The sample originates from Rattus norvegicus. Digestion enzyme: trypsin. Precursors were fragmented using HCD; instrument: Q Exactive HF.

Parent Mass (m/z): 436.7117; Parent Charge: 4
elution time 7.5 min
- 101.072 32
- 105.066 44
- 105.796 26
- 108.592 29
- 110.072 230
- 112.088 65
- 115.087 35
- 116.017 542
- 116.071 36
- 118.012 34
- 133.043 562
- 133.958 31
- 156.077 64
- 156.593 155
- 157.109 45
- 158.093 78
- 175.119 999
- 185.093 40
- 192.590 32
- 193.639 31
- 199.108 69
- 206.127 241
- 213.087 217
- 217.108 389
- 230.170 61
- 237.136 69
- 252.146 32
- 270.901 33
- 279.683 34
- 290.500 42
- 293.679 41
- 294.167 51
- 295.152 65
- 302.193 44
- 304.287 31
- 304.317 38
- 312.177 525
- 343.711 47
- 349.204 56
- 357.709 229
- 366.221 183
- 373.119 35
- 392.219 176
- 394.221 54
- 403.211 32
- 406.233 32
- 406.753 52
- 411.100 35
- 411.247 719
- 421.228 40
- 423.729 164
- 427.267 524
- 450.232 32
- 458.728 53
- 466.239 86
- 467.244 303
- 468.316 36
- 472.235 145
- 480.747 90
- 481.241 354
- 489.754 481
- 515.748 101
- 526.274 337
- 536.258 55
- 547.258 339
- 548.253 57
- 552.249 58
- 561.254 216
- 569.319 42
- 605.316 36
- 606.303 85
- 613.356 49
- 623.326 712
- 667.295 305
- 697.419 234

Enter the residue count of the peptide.
A total of 12 residues.

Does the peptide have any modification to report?
Yes. On the peptide: a TMT 6/10/11-plex tag on the N-terminus, carbamidomethylation on C5 and carbamidomethylation on C7.

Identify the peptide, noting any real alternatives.
[TMT6plex]-RAEQC[Carbamidomethyl]SC[Carbamidomethyl]PDVHR
P(correct): 99%

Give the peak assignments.
y1 (175.12); y2 (312.18); y2++ (156.59); y3 (411.25); y3++ (206.13); y4 (526.27); y5 (623.33); b1++ (193.64); b3++ (293.68); b4++ (357.71); b6++ (481.24); b7++ (561.25); b9++ (667.30); y1-H2O (157.11); y1-NH3 (158.09); y2-H2O (294.17); y2-NH3 (295.15); y3-NH3 (394.22); y5-H2O (605.32); y5-NH3 (606.30); b3-NH3 (569.32); b6-H2O++ (472.24); b7-H2O++ (552.25); internal-PD-CO (185.09); internal-PD (213.09); internal-VH (237.14); internal-C[Carbamidomethyl]PD (373.12); Imm-Q (101.07); Imm-H (110.07); Imm-R-NH3 (112.09); Imm-C(cam) (133.04); tag ion (230.17)

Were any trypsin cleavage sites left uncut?
1 missed, following R1.

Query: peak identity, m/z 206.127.
m/z: 206.127 | Ion: y3++ | Description: the last 3 residues (VHR), charge 2+

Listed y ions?
y1, y2, y3, y4 and y5.